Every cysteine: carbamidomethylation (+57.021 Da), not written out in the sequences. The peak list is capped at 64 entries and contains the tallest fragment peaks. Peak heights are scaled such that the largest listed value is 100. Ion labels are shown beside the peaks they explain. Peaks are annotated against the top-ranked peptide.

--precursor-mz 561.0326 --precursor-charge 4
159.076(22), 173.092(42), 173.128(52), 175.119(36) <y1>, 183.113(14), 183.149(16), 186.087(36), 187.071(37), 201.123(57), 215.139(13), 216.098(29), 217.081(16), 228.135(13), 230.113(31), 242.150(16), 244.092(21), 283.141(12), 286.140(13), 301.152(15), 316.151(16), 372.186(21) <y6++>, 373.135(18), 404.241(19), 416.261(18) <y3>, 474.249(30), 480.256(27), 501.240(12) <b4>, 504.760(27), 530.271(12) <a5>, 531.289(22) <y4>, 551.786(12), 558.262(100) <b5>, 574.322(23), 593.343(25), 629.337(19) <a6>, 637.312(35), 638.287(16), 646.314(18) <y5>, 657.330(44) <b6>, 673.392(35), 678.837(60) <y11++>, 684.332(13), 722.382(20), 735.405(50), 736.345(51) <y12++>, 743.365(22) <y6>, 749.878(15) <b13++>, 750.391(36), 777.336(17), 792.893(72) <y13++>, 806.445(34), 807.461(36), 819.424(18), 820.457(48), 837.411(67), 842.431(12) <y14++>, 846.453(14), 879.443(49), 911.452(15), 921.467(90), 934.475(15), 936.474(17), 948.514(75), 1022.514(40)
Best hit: RSEQGVLDCRPISPDDLQR (near certain, 99%)
Modified residues: only the fixed ones
Formula: C91H153N31O33S
Monoisotopic mass: 2240.0968 Da
Precursor mass error: +2.0 ppm
Explained intensity: 28%
Bond coverage: 10 of 18
Observed mass: 2240.101 Da
Residues the ladder does not order: R1-Q4, C9-S13, L17-Q18
Looks chimeric with: VTDAGALFAEK (2+, m/z 561.29): b2 201.123, b3 316.151, y7 735.405, y8 806.445, y9 921.467, y10 1022.514

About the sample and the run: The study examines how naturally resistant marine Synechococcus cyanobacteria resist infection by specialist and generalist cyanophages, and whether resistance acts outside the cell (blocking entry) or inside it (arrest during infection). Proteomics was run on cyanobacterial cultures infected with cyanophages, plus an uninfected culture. Conditions of this sample: organism: Synechococcus; treatment: cyanophage infection. Proteolysis: trypsin. Mass spectrometer Q Exactive, fragmentation HCD.